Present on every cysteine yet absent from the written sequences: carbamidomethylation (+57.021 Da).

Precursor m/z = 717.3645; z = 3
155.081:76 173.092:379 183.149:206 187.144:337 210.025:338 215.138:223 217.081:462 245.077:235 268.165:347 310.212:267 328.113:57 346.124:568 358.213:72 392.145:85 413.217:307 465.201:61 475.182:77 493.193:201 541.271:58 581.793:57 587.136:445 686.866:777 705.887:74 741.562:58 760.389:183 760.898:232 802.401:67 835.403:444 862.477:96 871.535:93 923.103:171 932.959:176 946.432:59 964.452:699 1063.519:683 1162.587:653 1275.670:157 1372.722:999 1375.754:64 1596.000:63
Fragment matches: {"y3": 413.217, "y4": 541.271, "y6": 835.403, "y7": 964.452, "y8": 1063.519, "y9": 1162.587, "y9^2": 581.793, "y10": 1275.670, "y11": 1372.722, "y11^2": 686.866, "y15^2": 932.959, "b2": 173.092, "y7-H2O": 946.432, "b2-H2O": 155.081, "b3-H2O": 268.165, "internal-TI-CO": 187.144, "internal-TI": 215.138, "internal-TD": 217.081, "internal-DE": 245.077, "internal-PIV": 310.212, "internal-TDE-H2O": 328.113, "internal-TDE": 346.124, "internal-FPI": 358.213, "internal-DEF": 392.145, "internal-TDEF": 493.193}
Call: ATITDEFPIVVEFFQHEK
Confidence: secure, 99%
Elemental formula: C101H148N22O30
Monoisotopic mass: 2149.0732 Da
Precursor mass error: -0.7 ppm
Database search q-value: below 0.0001
Precursor neutral mass: 2149.072 Da

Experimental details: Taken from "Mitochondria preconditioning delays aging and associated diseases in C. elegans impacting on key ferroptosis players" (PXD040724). Source organism: Caenorhabditis elegans. The sample: material: whole worms; extract: tryptic digest of worm lysate. The digest was prepared with trypsin. Spectra were acquired on Q Exactive.